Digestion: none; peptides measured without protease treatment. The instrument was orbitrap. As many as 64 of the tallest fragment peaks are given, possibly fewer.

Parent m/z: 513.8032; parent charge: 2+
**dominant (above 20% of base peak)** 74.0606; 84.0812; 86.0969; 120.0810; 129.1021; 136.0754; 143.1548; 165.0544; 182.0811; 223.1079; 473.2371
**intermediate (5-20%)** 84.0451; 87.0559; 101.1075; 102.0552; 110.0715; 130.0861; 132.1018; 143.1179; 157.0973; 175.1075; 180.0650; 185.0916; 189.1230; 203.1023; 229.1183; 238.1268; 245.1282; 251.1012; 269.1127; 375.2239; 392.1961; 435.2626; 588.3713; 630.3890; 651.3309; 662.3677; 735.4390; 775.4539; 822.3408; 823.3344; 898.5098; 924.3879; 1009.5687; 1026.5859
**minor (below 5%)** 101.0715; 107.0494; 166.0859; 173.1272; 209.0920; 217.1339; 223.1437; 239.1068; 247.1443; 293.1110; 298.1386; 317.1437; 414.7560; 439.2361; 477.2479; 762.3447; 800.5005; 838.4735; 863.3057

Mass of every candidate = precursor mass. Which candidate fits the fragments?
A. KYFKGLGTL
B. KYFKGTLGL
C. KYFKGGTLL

The answer is B, KYFKGTLGL. How many b and y ions does each candidate match? 5 for A, 7 for B and 5 for C.

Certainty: confident
Marked peaks:
* 74.0606 = Imm-T
* 84.0812 = Imm-K-NH3
* 86.0969 = Imm-L/I
* 101.1075 = a1
* 120.0810 = Imm-F
* 132.1018 = y1
* 136.0754 = Imm-Y
* 189.1230 = y2
* 439.2361 = b3
* 588.3713 = y6
* 735.4390 = y7
* 838.4735 = b7
* 898.5098 = y8